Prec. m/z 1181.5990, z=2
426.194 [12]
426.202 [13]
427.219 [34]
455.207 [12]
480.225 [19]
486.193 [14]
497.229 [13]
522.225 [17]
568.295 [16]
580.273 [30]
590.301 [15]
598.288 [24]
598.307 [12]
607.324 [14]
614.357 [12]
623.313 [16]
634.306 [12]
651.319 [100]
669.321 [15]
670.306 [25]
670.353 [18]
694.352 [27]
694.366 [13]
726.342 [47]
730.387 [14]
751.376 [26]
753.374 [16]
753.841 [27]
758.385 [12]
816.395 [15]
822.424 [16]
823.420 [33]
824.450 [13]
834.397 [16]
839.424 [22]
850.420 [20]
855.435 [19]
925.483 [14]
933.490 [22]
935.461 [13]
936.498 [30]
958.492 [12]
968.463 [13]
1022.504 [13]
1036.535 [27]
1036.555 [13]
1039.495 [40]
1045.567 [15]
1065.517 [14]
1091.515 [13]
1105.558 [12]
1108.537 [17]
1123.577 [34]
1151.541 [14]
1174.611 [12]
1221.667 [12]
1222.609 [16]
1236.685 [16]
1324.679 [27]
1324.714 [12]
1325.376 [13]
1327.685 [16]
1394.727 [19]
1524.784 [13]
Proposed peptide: (pyro)-QLGGSATAGLEASISTLAGSFDAVR
How sure: near certain, 99%
PTMs: cyclisation to pyroglutamate on the N-terminus
Chemical formula: C101H164N28O37
Monoisotopic mass: 2361.1812 Da
Precursor mass error: +0.9 ppm
Matched intensity: 46%
Backbone bonds with an ion: 14 of 24
Neutral mass: 2361.183 Da
Order not shown by the fragments: Q1-S5, S13-I14, T16-L17, F21-R25
Identified fragments:
426.194 [12] "none"
426.202 [13] "b5"
427.219 [34] "none"
455.207 [12] "none"
480.225 [19] "none"
486.193 [14] "none"
497.229 [13] "b6"
522.225 [17] "none"
568.295 [16] "none"
580.273 [30] "b7-H2O"
590.301 [15] "y5-NH3"
598.288 [24] "b7"
598.307 [12] "none"
607.324 [14] "y5"
614.357 [12] "none"
623.313 [16] "none"
634.306 [12] "none"
651.319 [100] "b8-H2O"
669.321 [15] "b8"
670.306 [25] "none"
670.353 [18] "none"
694.352 [27] "y6"
694.366 [13] "none"
726.342 [47] "b9"
730.387 [14] "none"
751.376 [26] "y7"
753.374 [16] "y15-H2O++"
753.841 [27] "none"
758.385 [12] "none"
816.395 [15] "none"
822.424 [16] "y8"
823.420 [33] "none"
824.450 [13] "none"
834.397 [16] "none"
839.424 [22] "b10"
850.420 [20] "none"
855.435 [19] "none"
925.483 [14] "none"
933.490 [22] "y19++"
935.461 [13] "none"
936.498 [30] "none"
958.492 [12] "none"
968.463 [13] "b11"
1022.504 [13] "none"
1036.535 [27] "y10"
1036.555 [13] "none"
1039.495 [40] "b12"
1045.567 [15] "none"
1065.517 [14] "none"
1091.515 [13] "none"
1105.558 [12] "y11-H2O"
1108.537 [17] "b13-H2O"
1123.577 [34] "y11"
1151.541 [14] "none"
1174.611 [12] "none"
1221.667 [12] "none"
1222.609 [16] "b14-NH3"
1236.685 [16] "none"
1324.679 [27] "none"
1324.714 [12] "none"
1325.376 [13] "none"
1327.685 [16] "none"
1394.727 [19] "y14"
1524.784 [13] "none"

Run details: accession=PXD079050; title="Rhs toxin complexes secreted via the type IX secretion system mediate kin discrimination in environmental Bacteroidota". Species: Chryseobacterium nematophagum. The digestion used trypsin. Instrument for these spectra: timsTOF HT.